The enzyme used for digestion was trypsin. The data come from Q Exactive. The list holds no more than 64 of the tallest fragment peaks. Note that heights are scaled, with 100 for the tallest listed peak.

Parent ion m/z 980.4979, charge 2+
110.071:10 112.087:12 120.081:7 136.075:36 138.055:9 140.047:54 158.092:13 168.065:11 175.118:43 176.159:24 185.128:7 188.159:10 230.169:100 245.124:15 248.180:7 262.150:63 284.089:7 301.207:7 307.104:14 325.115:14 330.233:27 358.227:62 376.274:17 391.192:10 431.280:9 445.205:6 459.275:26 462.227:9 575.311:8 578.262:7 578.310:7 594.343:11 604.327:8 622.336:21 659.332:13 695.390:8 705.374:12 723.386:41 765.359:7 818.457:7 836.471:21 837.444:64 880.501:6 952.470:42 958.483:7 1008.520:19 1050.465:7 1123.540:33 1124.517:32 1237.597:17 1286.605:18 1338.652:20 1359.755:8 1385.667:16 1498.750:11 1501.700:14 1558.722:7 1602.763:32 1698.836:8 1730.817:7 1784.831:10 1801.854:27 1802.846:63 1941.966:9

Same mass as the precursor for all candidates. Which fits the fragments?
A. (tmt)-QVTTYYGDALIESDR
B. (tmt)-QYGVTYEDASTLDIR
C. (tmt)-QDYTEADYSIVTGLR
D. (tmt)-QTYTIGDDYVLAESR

D, namely (tmt)-QTYTIGDDYVLAESR.

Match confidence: 99%
Matched peaks: 112.087 is imm. R-NH3 | 136.075 is imm. Y | 158.092 is y1-NH3 | 175.118 is y1 | 185.128 is int LA | 230.169 is cleaved tag | 245.124 is y2-NH3 | 262.150 is y2 | 330.233 is a1 | 358.227 is b1 | 391.192 is y3 | 431.280 is a2 | 445.205 is y4-NH3 | 459.275 is b2 | 462.227 is y4 | 575.311 is y5 | 594.343 is a3 | 604.327 is b3-H2O | 622.336 is b3 | 695.390 is a4 | 705.374 is b4-H2O | 723.386 is b4 | 818.457 is b5-H2O | 836.471 is b5 | 837.444 is y7 | 952.470 is y8 | 1008.520 is b7 | 1050.465 is y9-NH3 | 1123.540 is b8 | 1124.517 is y10 | 1237.597 is y11 | 1286.605 is b9 | 1338.652 is y12 | 1385.667 is b10 | 1498.750 is b11 | 1501.700 is y13 | 1602.763 is y14 | 1698.836 is b13